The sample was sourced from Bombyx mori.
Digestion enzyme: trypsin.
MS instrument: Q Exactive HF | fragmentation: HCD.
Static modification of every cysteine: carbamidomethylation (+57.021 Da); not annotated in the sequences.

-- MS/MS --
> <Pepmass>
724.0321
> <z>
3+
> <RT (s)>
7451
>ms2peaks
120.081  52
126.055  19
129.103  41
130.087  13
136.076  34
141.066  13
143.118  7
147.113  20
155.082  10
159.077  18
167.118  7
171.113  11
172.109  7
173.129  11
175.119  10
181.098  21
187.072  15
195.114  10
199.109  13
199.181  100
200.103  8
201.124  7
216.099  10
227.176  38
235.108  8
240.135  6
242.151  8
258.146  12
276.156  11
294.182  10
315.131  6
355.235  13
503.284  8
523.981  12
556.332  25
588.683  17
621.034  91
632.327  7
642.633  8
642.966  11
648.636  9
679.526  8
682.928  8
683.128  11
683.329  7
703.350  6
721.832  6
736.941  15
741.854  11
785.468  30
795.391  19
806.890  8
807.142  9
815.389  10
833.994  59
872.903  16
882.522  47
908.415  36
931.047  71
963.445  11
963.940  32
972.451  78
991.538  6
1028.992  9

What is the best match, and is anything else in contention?
IIQADFSEDDKIYENIEK
Est. probability: 99%

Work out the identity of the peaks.
y1 = 147.113, y2 = 276.156, y4 = 503.284, y5 = 632.327, y6 = 795.391, y12^2+ = 741.854, y13^2+ = 815.389, y14^2+ = 872.903, y15^2+ = 908.415, y16^2+ = 972.451, y16^3+ = 648.636, y17^2+ = 1028.992, b2 = 227.176, b3 = 355.235, y1-H2O = 129.103, y1-NH3 = 130.087, y2-H2O = 258.146, y16-H2O^2+ = 963.445, y16-NH3^2+ = 963.940, a2 = 199.181, AD-CO internal = 159.077, QA-CO internal = 172.109, AD internal = 187.072, QA internal = 200.103, FS internal = 235.108, IQ internal = 242.151, QAD internal = 315.131, imm. F = 120.081, imm. Y = 136.076